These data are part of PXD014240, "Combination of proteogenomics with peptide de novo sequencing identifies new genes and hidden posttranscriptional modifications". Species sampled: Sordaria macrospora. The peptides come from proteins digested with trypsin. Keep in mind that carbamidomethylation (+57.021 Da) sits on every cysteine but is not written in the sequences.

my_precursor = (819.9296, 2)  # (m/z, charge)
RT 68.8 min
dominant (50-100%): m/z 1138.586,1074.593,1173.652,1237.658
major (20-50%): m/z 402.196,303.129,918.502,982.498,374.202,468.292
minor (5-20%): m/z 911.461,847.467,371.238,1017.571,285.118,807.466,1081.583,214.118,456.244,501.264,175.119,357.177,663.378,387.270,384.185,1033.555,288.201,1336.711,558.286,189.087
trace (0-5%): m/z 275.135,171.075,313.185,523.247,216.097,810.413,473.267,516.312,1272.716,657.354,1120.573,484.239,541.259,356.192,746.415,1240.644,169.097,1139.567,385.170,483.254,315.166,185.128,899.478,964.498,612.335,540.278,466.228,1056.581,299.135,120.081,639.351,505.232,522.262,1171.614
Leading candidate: STNVVGVATM(+15.99)FEVLR
Probability: 99%
Modified residues: oxidation on M10
Precursor mass error: -0.0 ppm
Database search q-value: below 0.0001
Species: Sordaria macrospora
Assigned peaks: 120.081 -> Imm-F, 171.075 -> b(2)-H2O, 175.119 -> y(1), 189.087 -> b(2), 214.118 -> int(NV), 216.097 -> int(TN), 275.135 -> a(3), 285.118 -> b(3)-H2O, 288.201 -> y(2), 303.129 -> b(3), 313.185 -> int(NVV), 315.166 -> int(TNV), 374.202 -> a(4), 384.185 -> b(4)-H2O, 385.170 -> b(4)-NH3, 387.270 -> y(3), 402.196 -> b(4), 473.267 -> a(5), 483.254 -> b(5)-H2O, 484.239 -> b(5)-NH3, 501.264 -> b(5), 516.312 -> y(4), 540.278 -> b(6)-H2O, 541.259 -> b(6)-NH3, 558.286 -> b(6), 657.354 -> b(7), 663.378 -> y(5), 746.415 -> y(6)-CH4SO, 810.413 -> y(6), 847.467 -> y(7)-CH4SO, 911.461 -> y(7), 918.502 -> y(8)-CH4SO, 982.498 -> y(8), 1017.571 -> y(9)-CH4SO, 1074.593 -> y(10)-CH4SO, 1120.573 -> y(10)-H2O, 1138.586 -> y(10), 1173.652 -> y(11)-CH4SO, 1237.658 -> y(11)